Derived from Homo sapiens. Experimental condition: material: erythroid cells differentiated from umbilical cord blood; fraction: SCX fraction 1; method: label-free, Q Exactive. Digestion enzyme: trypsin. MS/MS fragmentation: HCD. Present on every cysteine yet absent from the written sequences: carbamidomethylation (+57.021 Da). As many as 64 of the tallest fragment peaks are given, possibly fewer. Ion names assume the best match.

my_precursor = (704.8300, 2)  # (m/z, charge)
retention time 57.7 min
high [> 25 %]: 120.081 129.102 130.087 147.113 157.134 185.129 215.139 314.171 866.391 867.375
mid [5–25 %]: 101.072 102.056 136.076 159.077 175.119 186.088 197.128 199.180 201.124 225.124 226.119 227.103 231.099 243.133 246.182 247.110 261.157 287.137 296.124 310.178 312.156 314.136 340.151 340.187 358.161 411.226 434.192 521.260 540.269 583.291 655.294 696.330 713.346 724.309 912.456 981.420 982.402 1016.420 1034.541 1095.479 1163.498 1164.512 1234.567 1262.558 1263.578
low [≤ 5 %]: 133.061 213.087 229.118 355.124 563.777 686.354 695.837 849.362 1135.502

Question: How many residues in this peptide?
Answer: Length: 12 residues.

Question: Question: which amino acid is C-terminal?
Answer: K = lysine.

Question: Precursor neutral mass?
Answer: In daltons, 1407.645, from (m/z − 1.00728) × 2.

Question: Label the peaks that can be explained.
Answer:
mz,ion
157.13,a2
185.13,b2
867.38,y7
147.11,y1
314.17,b3
129.10,y1-H2O
215.14,int LE-CO
130.09,y1-NH3
136.08,imm Y
102.06,imm E
243.13,int LE
655.29,y5
201.12,int LD-CO
982.40,y8
340.15,int ELD-H2O
225.12,int LE-H2O
1262.56,b11
1095.48,y9
540.27,y4
358.16,int ELD
434.19,y7++
310.18,y2
231.10,int ET
411.23,y3
213.09,int DP
849.36,y7-H2O
229.12,int LD

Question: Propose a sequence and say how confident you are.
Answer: ALELDPDN[+0.9840]ETYK - confident

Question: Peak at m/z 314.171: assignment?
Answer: m/z 314.171: b3, the first 3 residues (ALE), charge 1+.

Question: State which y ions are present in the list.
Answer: y1, y2, y3, y4, y5, y7, y8 and y9.